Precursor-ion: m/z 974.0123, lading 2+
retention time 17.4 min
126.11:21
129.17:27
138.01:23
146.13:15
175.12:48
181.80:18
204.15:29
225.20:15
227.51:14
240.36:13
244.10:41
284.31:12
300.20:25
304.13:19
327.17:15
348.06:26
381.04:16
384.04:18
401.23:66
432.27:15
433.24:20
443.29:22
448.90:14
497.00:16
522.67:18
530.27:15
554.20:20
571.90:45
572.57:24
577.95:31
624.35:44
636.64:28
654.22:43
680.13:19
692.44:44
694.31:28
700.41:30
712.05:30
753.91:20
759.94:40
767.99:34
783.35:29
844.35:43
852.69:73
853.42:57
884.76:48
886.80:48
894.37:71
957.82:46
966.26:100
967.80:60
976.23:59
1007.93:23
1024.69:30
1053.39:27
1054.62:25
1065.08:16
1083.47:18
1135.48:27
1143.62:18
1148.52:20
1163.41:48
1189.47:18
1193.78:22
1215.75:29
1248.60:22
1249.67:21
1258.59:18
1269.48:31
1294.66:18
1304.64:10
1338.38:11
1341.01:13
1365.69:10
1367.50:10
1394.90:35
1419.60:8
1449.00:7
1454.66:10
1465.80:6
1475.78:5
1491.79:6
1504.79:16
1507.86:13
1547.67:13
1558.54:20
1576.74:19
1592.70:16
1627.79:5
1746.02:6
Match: REDYESLPKEVASAKPK
Probability correct: 98%
PTMs: none; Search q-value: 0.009; Source protein: Deoxynucleoside triphosphate triphosphohydrolase SAMHD1 (SAMHD1, Q9Y3Z3); Residues: 470-486
Fragment assignments: 852.69 (b15 2+); 401.23 (b3); 957.82 (y9); 624.35 (b10 2+); 692.44 (y13 2+); 244.10 (y2); 700.41 (y7); 129.17 (a1 or y1-H2O); 443.29 (y4); 384.04 (b3-NH3); 1504.79 (b13); 530.27 (y5)

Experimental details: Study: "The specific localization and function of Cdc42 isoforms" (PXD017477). Organism of origin: Homo sapiens. Sample conditions: strain: HEK; material: cell lysate; extract: GFP-Trap immunoprecipitation, on-bead trypsin/LysC digest; time: 2 days after transfection. Cleavage enzyme: trypsin. Fragmentation by HCD; spectra measured on Orbitrap Fusion. Fragments were measured at unit resolution, so match them within 0.5 m/z.